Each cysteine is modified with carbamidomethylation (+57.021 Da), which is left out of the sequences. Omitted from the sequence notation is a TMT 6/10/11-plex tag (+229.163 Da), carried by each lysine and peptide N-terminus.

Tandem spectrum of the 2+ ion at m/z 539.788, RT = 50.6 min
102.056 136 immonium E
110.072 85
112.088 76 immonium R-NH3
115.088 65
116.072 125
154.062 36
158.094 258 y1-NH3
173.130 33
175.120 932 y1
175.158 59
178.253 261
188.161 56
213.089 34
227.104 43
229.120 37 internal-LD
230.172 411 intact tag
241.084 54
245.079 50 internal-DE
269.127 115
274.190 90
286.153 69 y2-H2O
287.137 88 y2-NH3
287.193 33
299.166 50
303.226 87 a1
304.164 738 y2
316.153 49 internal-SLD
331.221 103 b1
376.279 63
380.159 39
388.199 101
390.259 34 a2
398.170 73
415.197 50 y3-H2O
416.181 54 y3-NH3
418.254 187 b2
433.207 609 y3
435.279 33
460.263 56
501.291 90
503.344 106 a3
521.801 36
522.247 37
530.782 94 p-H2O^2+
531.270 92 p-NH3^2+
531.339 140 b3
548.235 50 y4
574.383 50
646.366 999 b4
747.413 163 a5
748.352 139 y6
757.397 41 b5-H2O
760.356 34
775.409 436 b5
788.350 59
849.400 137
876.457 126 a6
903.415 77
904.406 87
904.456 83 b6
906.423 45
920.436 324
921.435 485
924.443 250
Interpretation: TSLDEER, high
PTMs: only the fixed ones; Chemical formula: C41[13C]4H76N11[15N]O18; Explained intensity: 67%; Bond coverage: 6 of 6; Organism: Desulfitobacterium hafniense; Specificity: one end was not made by the enzyme

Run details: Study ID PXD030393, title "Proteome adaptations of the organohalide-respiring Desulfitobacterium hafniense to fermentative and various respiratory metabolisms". Organism(s): Desulfitobacterium hafniense DCB-2. The proteins were cleaved with trypsin. Mass spectrometer Orbitrap Fusion Lumos, fragmentation HCD.